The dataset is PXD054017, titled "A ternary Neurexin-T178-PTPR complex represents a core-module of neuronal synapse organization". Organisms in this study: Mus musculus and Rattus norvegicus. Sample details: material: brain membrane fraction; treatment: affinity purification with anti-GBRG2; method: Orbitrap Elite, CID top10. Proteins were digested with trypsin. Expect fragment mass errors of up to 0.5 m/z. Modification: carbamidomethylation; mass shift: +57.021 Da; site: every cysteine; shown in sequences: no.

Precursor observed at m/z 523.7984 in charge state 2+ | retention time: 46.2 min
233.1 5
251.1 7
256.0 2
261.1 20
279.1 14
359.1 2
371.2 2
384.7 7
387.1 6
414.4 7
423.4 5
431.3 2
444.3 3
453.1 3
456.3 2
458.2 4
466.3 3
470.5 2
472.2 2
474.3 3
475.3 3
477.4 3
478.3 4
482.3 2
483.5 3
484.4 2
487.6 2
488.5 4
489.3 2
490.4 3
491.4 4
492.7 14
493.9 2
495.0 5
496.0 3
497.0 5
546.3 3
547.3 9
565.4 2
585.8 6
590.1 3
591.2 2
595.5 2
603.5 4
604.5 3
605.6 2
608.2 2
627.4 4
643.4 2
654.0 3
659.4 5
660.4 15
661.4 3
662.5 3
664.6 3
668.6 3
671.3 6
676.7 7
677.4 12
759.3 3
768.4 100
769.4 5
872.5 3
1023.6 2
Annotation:
m/z 671.3: y5
m/z 768.4: y6 +P
m/z 279.1: b2 +(fo)-LH
m/z 660.4: b5 +PFH
m/z 759.3: b6 +V
m/z 872.5: b7 +I
m/z 261.1: b2-H2O
m/z 251.1: a2
m/z 661.4: b5 M+1
m/z 769.4: y6 M+1
Shortlist:
1) (fo)-LHPFHVIR [85%]
PTMs: formylation on the N-terminus
Formula: C50H75N15O10
Calculated mass: 1045.5821 Da
Matched intensity: 46%
Cleavages seen: 5 of 7
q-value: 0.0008
Observed mass: 1045.582 Da
Residues the ladder does not order: L1-H2, F4-H5